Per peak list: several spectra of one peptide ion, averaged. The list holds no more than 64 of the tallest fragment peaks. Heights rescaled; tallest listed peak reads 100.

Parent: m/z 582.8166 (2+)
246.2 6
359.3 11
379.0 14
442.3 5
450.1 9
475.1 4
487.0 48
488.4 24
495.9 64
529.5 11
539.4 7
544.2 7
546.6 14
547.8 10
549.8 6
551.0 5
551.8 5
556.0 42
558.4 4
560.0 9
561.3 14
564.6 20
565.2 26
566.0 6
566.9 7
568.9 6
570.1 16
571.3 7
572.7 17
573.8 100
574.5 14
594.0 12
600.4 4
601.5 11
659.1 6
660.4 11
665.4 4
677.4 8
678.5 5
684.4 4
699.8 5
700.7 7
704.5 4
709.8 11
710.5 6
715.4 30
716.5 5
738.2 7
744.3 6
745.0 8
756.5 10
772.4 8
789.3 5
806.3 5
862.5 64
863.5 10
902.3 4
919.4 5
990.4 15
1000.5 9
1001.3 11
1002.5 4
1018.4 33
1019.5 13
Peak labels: 246.2 -> y2 | 359.3 -> y3 | 450.1 -> b4 | 487.0 -> y8-H2O^2 | 488.4 -> y4 | 495.9 -> y8^2 | 539.4 -> y9^2 | 573.8 -> p-H2O^2 | 601.5 -> y5 | 660.4 -> b6-NH3 | 677.4 -> b6 | 715.4 -> y6 | 716.5 -> y6 13C | 789.3 -> b7-NH3 | 806.3 -> b7 | 862.5 -> y7 | 863.5 -> y7 13C | 902.3 -> b8-NH3 | 919.4 -> b8 | 990.4 -> y8 | 1000.5 -> b9-H2O | 1018.4 -> b9 | 1019.5 -> b9 13C
ID: SSQFNLELVK
Match confidence: near certain
Chemical formula: C52H85N13O17
Bond coverage: 9 of 9
Protein match: Uncharacterized protein C31A2.10 (SPAC31A2.10, Q09721)
Protein's organism: Schizosaccharomyces pombe

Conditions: The analysed material came from Schizosaccharomyces pombe. The experiment used CID for fragmentation. The fragment scans are low resolution (about ±0.5 m/z).